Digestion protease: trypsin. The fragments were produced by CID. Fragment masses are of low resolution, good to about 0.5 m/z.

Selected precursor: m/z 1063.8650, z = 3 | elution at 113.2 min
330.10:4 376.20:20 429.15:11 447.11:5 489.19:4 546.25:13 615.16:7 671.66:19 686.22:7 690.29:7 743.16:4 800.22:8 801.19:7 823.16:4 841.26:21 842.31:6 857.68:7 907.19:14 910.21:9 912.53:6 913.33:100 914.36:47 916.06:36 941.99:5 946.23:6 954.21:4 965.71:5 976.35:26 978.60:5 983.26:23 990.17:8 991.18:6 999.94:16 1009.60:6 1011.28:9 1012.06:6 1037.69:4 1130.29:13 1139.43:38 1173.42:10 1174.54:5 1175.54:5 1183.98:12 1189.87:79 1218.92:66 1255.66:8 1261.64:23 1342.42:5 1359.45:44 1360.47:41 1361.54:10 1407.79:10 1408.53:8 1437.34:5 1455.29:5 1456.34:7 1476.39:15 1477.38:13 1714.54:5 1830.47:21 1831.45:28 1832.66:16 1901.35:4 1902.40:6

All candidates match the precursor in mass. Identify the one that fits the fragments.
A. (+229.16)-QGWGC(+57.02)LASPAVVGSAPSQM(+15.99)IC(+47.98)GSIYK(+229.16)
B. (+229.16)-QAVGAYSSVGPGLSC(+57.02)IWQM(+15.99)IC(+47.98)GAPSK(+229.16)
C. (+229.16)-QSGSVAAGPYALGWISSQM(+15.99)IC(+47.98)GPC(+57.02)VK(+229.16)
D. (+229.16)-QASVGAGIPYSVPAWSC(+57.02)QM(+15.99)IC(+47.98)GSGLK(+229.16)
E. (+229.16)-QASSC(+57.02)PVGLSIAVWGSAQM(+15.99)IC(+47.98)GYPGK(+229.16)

D ((+229.16)-QASVGAGIPYSVPAWSC(+57.02)QM(+15.99)IC(+47.98)GSGLK(+229.16)). How many b and y ions does each candidate match? 3 for A, 2 for B, 2 for C, 19 for D and 4 for E.

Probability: 85%
Peak annotations:
- 376.20: y_1
- 489.19: y_2
- 546.25: y_3
- 690.29: y_5
- 841.26: y_6
- 954.21: y_7
- 1476.39: y_11
- 1830.47: y_14
- 916.06: y_14++
- 1139.43: y_18++
- 429.15: b_2
- 743.16: b_6
- 800.22: b_7
- 913.33: b_8
- 1173.42: b_10
- 1359.45: b_12
- 823.16: y_6-H2O
- 999.94: y_16-H2O++
- 330.10: a_1
- 907.19: y_14-H2O++ or y_14-NH3++
- 1130.29: y_18-H2O++ or y_18-NH3++
- 1407.79: b_25++ or y_25-H2O++
- 842.31: y_6 isotope
- 914.36: b_8 isotope
- 1174.54: b_10 isotope
- 1360.47: b_12 isotope
- 1477.38: y_11 isotope
- 1831.45: y_14 isotope